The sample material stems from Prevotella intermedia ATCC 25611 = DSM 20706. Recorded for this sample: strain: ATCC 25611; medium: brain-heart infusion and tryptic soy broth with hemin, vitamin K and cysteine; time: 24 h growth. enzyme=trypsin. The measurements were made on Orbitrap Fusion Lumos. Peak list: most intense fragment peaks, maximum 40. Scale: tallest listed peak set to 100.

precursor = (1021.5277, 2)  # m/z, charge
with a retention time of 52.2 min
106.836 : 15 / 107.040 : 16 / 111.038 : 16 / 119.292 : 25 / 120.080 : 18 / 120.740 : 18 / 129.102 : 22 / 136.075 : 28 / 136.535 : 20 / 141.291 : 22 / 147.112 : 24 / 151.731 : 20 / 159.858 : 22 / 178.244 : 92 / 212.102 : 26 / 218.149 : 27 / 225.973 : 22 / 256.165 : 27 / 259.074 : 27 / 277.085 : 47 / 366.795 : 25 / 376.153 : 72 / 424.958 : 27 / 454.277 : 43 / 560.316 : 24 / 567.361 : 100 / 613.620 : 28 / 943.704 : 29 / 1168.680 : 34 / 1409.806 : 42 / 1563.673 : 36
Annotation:
147.11 → y1
218.15 → y2
454.28 → y4
567.36 → y5
1409.81 → y13
277.09 → b2
376.15 → b3
129.10 → y1-H2O
259.07 → b2-H2O
Leading candidate: M[+15.9949]EVDAAELASLLTDLHVAK (confidence 90%)
Mods: oxidation on M1; Calculated monoisotopic mass: 2041.0402 Da; Share of listed intensity explained: 41%; Protein match: SusE outer membrane protein domain-containing protein (CTI16_01185, A0AAJ3RIB7); Organism: Prevotella intermedia; Neutral mass: 2041.041 Da; Stretches of unproven order: M1-E2, D4-A6, E7-D14, H16-V17